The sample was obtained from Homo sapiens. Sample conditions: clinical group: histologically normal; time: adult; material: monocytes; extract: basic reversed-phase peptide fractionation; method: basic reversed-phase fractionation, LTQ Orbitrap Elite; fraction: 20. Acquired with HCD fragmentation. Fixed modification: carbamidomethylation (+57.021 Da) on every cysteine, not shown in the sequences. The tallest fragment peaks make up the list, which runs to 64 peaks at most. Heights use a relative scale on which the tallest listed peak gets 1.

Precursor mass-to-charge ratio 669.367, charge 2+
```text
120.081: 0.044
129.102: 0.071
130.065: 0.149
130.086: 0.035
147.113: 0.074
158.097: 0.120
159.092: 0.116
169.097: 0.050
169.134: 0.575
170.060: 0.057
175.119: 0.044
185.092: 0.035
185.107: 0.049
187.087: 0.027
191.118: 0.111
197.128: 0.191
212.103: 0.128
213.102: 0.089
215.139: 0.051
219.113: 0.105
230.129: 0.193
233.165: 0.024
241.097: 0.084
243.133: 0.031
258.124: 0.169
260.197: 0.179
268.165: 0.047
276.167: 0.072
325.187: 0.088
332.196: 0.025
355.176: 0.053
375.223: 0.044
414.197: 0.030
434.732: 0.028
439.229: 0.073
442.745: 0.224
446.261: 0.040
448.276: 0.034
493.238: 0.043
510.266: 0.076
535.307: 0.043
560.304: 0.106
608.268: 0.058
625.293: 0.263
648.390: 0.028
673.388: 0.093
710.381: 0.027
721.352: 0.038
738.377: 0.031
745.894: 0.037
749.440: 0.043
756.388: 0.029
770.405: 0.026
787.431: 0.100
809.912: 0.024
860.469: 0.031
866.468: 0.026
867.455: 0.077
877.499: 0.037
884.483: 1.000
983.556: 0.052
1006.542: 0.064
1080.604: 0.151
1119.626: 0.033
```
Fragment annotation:
147.113: y1
260.197: y2
375.223: y3
446.261: y4
560.304: y5
673.388: y6
787.431: y7
884.483: y8
442.745: y8++
983.556: y9
1080.604: y10
258.124: b2
355.176: b3
129.102: y1-H2O
130.086: y1-NH3
770.405: y7-NH3
866.468: y8-H2O
867.455: y8-NH3
230.129: a2
169.097: int. AP
169.134: int. PV-CO
197.128: int. PV
212.103: int. PN
268.165: int. APV
325.187: int. PNL
414.197: int. LNAD
439.229: int. PNLN
510.266: int. PNLNA
625.293: int. PNLNAD
159.092: Imm-W
Matches:
- WAPVPNLNADLK | 99%
Mods: none | Theoretical neutral mass: 1336.7139 Da | Cleavages seen: 10 of 11 | Source protein: Protein transport protein Sec24B (SEC24B, O95487) | Protein positions: 540-551 | Neutral mass: 1336.719 Da